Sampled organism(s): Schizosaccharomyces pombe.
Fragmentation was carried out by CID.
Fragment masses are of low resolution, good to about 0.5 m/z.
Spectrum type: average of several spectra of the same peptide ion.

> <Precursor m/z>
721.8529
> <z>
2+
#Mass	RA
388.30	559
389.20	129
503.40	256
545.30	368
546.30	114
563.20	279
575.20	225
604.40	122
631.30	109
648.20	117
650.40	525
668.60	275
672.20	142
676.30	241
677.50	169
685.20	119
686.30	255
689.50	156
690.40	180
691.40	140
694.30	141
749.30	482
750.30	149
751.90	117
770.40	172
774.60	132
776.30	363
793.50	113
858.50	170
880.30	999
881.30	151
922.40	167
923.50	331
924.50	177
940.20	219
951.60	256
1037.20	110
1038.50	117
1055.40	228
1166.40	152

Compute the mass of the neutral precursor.
That works out to 1441.691 Da: (m/z − 1.00728) × 2.

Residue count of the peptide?
Number of residues: 13.

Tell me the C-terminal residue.
K, lysine.

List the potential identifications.
  LYNTAMVFDPSGK - 99%

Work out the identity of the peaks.
y4+ at 388.30, y5+ +D at 503.40, y6+ +F at 650.40, y7+ +V at 749.30, y8+ +M at 880.30, y9+ +A at 951.60, y11+ +NT at 1166.40, b5+ at 563.20, b6+ +M at 694.30, b7+ +V at 793.50, b8+ +F at 940.20, b9+ +D at 1055.40, b5-H2O+ at 545.30, b6-H2O+ at 676.30, b7-NH3+ at 776.30, b8-H2O+ at 922.40, b9-NH3+ at 1038.50, y4+ iso1 at 389.20, y7+ iso1 at 750.30, y8+ iso1 at 881.30